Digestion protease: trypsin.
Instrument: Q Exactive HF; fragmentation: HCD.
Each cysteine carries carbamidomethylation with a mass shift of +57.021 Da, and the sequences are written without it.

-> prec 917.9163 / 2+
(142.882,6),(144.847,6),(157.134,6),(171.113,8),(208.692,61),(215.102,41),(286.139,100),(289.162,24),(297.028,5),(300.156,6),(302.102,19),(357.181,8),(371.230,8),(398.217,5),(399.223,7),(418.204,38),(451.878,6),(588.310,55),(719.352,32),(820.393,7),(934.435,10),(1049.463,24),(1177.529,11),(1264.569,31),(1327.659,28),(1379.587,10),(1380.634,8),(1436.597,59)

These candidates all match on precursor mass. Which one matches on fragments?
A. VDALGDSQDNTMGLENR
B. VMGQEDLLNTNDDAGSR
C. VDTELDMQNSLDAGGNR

A, i.e. VDALGDSQDNTMGLENR.

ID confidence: secure
Labelled peaks: 286.139 (b3+), 1436.597 (y13+), 588.310 (y5+), 215.102 (b2+), 418.204 (y3+), 719.352 (y6+), 1264.569 (y11+), 1049.463 (y9+), 289.162 (y2+), 1177.529 (y10+), 934.435 (y8+), 1379.587 (y12+), 371.230 (a4+), 171.113 (internal LG), 820.393 (y7+), 399.223 (b4+), 300.156 (internal DAL)